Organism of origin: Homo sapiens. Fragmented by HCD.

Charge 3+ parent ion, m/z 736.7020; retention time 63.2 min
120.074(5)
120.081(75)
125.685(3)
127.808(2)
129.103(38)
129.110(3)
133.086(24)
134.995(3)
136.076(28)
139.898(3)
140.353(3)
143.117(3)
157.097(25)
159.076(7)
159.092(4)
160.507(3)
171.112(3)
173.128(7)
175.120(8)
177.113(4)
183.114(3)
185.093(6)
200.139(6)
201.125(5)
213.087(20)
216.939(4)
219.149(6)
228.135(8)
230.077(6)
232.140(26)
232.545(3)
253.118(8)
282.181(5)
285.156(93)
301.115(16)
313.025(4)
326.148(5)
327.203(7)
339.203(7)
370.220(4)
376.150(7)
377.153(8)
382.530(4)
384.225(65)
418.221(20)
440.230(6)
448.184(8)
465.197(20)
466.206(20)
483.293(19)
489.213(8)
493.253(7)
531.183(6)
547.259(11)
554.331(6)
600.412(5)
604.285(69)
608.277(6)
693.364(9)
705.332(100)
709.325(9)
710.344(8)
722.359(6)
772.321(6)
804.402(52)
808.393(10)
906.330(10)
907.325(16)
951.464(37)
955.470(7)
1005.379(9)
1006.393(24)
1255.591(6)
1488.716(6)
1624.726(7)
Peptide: VQVVAC(+57.02)LSVNDAFVTGEWGR via the M+1 peak
Confidence in the match: 80%
Lower-ranked matches: VQVVAC(+57.02)LSVN(+0.98)DAFVTGEWGR - 5%
Either deamidation, or the instrument picked a heavier isotope.
Taxon: Homo sapiens
Observed mass: 2207.084 Da (M+1 peak)
Identified fragments (first sequence): [(175.120, "y(1)"), (232.140, "y(2)"), (418.221, "y(3)"), (547.259, "y(4)"), (604.285, "y(5)"), (705.332, "y(6)"), (804.402, "y(7)"), (951.464, "y(8)"), (228.135, "b(2)"), (327.203, "b(3)"), (710.344, "y(13)-H2O^2"), (200.139, "a(2)"), (301.115, "NDA internal"), (448.184, "NDAF internal"), (120.081, "imm F"), (159.092, "imm W")]